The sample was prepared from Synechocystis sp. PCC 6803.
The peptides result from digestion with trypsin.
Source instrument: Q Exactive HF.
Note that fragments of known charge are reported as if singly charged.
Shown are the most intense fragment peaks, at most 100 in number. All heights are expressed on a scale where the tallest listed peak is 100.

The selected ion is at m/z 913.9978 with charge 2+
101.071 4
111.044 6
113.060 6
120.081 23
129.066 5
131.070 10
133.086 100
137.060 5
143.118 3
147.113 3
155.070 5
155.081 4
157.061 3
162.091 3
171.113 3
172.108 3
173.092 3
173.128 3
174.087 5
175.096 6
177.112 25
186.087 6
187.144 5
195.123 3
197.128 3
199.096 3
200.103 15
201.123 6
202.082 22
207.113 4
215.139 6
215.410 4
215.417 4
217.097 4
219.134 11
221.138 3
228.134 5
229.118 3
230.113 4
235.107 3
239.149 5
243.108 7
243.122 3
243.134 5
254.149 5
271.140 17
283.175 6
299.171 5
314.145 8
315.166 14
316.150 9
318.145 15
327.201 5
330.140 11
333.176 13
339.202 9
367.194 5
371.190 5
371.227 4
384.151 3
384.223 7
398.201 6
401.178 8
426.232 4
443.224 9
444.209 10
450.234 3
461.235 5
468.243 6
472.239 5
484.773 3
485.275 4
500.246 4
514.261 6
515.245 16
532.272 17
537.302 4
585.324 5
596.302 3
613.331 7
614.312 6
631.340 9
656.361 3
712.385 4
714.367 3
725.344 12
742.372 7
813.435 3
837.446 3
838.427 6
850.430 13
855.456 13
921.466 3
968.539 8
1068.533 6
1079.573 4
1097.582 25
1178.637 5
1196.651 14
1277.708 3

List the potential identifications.
1. QAAITQELLEVVAGANSL (99%)

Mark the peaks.
a1+ (101.071); a2+ (172.108); b2+ (200.103); y2-H2O+ (201.123); y2+ (219.134); internal VAG (228.134); internal GAN (243.108); b3+ (271.140); internal VAGA (299.171); internal AGAN (314.145); y3-H2O+ (315.166); y3-NH3+ (316.150); internal VVAG (327.201); internal GANS (330.140); y3+ (333.176); b4-NH3+ (367.194); internal QEL (371.190); b4+ (384.223); y5-H2O+ (443.224); y5-NH3+ (444.209); y5+ (461.235); b5-NH3+ (468.243); internal ITQE (472.239); b5+ (485.275); y6-H2O+ (514.261); y6-NH3+ (515.245); y6+ (532.272); b6-NH3+ (596.302); b6+ (613.331); y7-NH3+ (614.312); y7+ (631.340); b7-NH3+ (725.344); b7+ (742.372); b8-H2O+ (837.446); b8-NH3+ (838.427); b8+ (855.456); b9+ (968.539); b10-H2O+ (1079.573); b10+ (1097.582); b11-H2O+ (1178.637); b11+ (1196.651); b12-H2O+ (1277.708)

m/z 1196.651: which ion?
The annotation at m/z 1196.651 is b11+, which stands for the first 11 residues (QAAITQELLEV), charge 1+.

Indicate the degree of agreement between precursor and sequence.
Theory gives m/z 913.9965; the error is then +1.4 ppm.